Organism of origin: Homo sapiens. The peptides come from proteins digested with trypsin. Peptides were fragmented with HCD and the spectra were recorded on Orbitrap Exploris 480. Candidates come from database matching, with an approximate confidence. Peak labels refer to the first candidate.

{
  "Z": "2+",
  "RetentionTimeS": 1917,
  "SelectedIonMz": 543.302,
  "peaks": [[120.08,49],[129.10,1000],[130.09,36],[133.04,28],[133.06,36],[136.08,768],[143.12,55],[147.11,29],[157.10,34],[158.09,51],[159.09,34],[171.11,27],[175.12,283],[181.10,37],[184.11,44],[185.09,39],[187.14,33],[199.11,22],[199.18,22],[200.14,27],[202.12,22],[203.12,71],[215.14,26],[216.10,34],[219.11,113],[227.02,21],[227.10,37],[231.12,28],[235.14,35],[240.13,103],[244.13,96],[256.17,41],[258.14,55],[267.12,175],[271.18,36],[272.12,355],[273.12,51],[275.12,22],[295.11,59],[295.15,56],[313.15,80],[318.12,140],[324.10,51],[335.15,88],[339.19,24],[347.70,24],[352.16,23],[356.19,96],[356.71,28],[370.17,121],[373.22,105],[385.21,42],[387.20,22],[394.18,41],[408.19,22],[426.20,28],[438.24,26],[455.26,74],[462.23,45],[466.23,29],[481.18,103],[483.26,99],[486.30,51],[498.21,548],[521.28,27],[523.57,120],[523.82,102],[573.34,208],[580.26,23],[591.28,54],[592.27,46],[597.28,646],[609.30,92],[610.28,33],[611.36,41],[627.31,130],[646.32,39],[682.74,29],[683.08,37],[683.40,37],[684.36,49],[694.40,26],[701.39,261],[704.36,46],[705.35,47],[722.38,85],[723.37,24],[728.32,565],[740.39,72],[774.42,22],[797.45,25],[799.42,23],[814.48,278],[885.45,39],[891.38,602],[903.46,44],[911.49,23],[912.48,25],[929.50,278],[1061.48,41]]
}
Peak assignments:
175.12: y1 +R
373.22: y3 +PT
486.30: y4 +L
573.34: y5 +S
701.39: y6 +Q
814.48: y7 +L
929.50: y8 +D
157.10: b1 +[Carbamidomethyl]-V
272.12: b2 +D
385.21: b3 +L
911.49: b8
158.09: y1-NH3
356.19: y3-NH3
235.14: y4-NH3^2
684.36: y6-NH3
797.45: y7-NH3
912.48: y8-NH3
129.10: a1
244.13: a2
Best candidate: [Carbamidomethyl]-VDLQSLPTR - likely
Neutral mass: 1084.589 Da